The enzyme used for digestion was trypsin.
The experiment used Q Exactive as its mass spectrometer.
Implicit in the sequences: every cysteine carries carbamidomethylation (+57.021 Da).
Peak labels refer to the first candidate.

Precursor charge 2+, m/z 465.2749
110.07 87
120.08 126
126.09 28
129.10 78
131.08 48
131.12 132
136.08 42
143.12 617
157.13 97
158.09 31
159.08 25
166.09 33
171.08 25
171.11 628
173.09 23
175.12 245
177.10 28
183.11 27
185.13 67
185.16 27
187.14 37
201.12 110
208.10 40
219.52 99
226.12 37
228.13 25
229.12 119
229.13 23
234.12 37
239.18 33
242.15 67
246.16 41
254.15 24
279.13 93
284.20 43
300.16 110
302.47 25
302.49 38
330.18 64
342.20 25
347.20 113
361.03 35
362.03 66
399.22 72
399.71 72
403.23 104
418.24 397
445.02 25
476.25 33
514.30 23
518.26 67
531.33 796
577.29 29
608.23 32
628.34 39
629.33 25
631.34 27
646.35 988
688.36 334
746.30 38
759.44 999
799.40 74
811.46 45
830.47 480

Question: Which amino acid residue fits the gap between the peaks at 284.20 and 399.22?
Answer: The gap amounts to 115.02; the matching residue is aspartate (D) at residue mass 115.03.

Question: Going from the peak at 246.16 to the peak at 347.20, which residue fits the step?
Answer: The distance between the peaks is 101.04, which fits the residue mass of threonine (T), 101.05.

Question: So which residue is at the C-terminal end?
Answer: R, arginine.

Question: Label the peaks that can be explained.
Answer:
  175.12 y1 +R
  246.16 y2 +A
  347.20 y3 +T
  418.24 y4 +A
  531.33 y5 +L
  646.35 y6 +D
  759.44 y7 +L
  830.47 y8 +A
  171.11 b2 +VA
  284.20 b3 +L
  399.22 b4 +D
  158.09 y1-NH3
  229.13 y2-NH3
  330.18 y3-NH3
  514.30 y5-NH3
  628.34 y6-H2O
  629.33 y6-NH3
  143.12 a2
  157.13 int AL-CO
  173.09 int AT
  185.13 int AL
  201.12 int LD-CO
  229.12 int LD
  300.16 int ALD
  342.20 int LDL

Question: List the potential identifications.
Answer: VALDLATAR
Posterior probability: 0.99